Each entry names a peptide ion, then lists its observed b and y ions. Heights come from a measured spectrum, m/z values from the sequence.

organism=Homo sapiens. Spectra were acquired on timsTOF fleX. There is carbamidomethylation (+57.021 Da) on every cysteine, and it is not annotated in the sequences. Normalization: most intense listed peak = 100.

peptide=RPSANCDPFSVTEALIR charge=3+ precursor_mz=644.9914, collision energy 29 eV
(566.75, 100) b10++ | (704.35, 4) y12++ | (801.48, 15) y7 | (879.93, 5) b16++ | (888.51, 19) y8 | (898.38, 14) b8 | (1035.58, 18) y9 | (1045.45, 29) b9
(1132.48, 15) b10 | (1132.64, 16) y10

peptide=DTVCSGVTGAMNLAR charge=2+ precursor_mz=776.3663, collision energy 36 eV
(620.23, 36) b6 | (675.36, 19) y6 | (719.30, 51) b7 | (833.43, 24) y8 | (932.50, 33) y9 | (948.41, 11) b10 | (989.52, 100) y10 | (1076.55, 27) y11

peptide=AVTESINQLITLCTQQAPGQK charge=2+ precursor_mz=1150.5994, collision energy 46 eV
(843.42, 70) b8 | (857.45, 51) y8 | (956.50, 17) b9 | (1017.48, 71) y9 | (1069.59, 57) b10 | (1130.56, 33) y10 | (1170.64, 100) b11 | (1231.61, 16) y11

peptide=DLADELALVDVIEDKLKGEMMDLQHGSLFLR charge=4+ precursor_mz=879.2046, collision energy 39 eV
(820.42, 76) b15++ | (841.43, 94) b8 | (881.44, 75) y15++ | (940.50, 100) b9 | (957.53, 83) y8 | (1055.53, 52) b10 | (1154.59, 73) b11 | (1180.61, 44) y20++

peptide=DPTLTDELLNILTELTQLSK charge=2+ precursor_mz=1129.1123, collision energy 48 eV
(818.46, 20) y7 | (885.42, 59) b8 | (919.51, 12) y8 | (998.50, 100) b9 | (1032.59, 74) y9 | (1112.55, 43) b10 | (1145.68, 40) y10

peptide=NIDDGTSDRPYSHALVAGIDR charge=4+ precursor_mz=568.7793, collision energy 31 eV
(743.44, 21) y7 | (814.48, 75) y8 | (821.88, 100) b15++ | (828.93, 100) y15++ | (951.54, 43) y9 | (965.47, 88) y18++ | (1022.99, 62) y19++ | (1038.57, 18) y10

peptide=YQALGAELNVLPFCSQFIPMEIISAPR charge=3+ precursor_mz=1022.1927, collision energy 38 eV
(898.45, 1) y15++ | (916.49, 1) y8 | (946.97, 5) y16++ | (960.48, 1) b9 | (1003.52, 17) y17++ | (1013.54, 100) y9 | (1053.05, 2) y18++ | (1059.55, 26) b10
(1110.07, 1) y19++ | (1126.63, 4) y10 | (1166.61, 4) y20++ | (1172.63, 2) b11 | (1231.13, 2) y21++ | (1266.65, 3) y22++ | (1273.70, 3) y11 | (1351.71, 1) y24++